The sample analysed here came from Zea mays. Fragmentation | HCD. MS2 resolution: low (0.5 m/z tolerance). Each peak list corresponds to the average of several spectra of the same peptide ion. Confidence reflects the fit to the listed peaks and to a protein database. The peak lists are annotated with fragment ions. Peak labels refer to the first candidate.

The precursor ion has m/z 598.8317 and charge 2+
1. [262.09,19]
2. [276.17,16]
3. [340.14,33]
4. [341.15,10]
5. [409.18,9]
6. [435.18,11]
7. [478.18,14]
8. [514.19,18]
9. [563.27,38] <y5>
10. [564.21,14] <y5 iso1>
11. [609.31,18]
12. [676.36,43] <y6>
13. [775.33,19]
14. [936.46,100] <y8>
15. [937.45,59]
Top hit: FLYPLESSIK, probable
Mods: none
Theoretical neutral mass: 1195.6489 Da
Intensity explained: 46%
Residues whose order the peaks leave open: F1-L2, Y3-P4, E6-K10